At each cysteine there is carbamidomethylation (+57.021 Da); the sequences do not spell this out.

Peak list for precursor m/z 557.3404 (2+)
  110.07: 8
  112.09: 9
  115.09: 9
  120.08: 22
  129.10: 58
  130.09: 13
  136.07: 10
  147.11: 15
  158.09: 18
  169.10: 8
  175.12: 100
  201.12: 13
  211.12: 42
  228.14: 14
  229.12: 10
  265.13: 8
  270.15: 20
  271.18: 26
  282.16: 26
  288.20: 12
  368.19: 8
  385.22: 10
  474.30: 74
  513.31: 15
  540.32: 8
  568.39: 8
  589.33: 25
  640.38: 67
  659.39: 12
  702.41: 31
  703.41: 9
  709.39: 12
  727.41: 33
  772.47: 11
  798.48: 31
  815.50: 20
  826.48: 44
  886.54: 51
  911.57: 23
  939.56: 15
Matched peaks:
m/z 175.12: y1 +R
m/z 288.20: y2 +I
m/z 474.30: y4 +SV
m/z 589.33: y5 +D
m/z 702.41: y6 +L
m/z 815.50: y7 +L
m/z 886.54: y8 +A
m/z 228.14: b2 +AR
m/z 640.38: b6
m/z 727.41: b7 +S
m/z 826.48: b8 +V
m/z 939.56: b9 +I
m/z 158.09: y1-NH3
m/z 271.18: y2-NH3
m/z 513.31: y9-NH3++
m/z 211.12: b2-NH3
m/z 282.16: b3-NH3
m/z 709.39: b7-H2O
m/z 798.48: a8
m/z 911.57: a9
m/z 201.12: internal LD-CO
m/z 229.12: internal LD
m/z 112.09: immonium R-NH3
Likeliest peptide: ARALLDSVIR
Est. probability: 99%
Also possible: nothing close
Theoretical neutral mass: 1112.6666 Da | Precursor error: -0.3 ppm | Matched intensity: 75% | Bonds covered: 8 of 9 | Neutral mass: 1112.666 Da | Residues whose order the peaks leave open: A1-R2

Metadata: Experimental condition: run type: standard. Precursors were fragmented using HCD. These are synthetic peptides, not a digest.